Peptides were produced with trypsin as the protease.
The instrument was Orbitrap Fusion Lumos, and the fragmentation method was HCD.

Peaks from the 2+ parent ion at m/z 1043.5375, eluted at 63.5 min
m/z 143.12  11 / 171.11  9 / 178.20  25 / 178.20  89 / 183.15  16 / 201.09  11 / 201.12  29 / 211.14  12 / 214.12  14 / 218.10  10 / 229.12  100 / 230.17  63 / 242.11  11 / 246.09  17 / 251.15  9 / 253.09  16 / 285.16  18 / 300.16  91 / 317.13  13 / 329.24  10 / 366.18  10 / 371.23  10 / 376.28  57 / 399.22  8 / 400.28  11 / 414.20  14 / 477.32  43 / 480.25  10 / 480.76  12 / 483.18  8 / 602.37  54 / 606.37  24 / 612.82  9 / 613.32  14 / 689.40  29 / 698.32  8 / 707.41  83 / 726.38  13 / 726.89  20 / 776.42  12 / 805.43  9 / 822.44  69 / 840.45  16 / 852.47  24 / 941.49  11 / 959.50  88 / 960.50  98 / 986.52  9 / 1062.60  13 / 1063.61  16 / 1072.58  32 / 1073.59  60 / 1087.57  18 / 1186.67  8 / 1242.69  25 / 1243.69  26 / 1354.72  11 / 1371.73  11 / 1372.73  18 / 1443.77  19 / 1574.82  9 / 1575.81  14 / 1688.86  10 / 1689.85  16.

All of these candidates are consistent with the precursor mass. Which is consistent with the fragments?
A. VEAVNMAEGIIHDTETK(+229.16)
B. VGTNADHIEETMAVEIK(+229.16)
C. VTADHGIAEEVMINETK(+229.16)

VEAVNMAEGIIHDTETK(+229.16) (A).

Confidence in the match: 99%
Peaks accounted for: b2 229.12 | y6 isotope 960.50 | b3 300.16 | y6 959.50 | y4 707.41 | y5 822.44 | tag ion 230.17 | y1 376.28 | y2 477.32 | y7 1072.58 | y4-H2O 689.40 | a2 201.12 | y9 isotope 1243.69 | y9 1242.69 | y3 606.37 | internal-AVN 285.16 | y10 isotope 1372.73 | internal-NM 246.09 | internal-HD 253.09 | internal-VN 214.12 | internal-EAVN 414.20 | internal-NMA 317.13 | internal-AV-CO 143.12 | y6-H2O 941.49 | internal-EA 201.09 | y10 1371.73 | a4 371.23 | internal-NM-CO 218.10 | internal-IHD 366.18 | internal-IH 251.15 | internal-AV 171.11 | b7-NH3 698.32 | b4 399.22 | internal-HDTE 483.18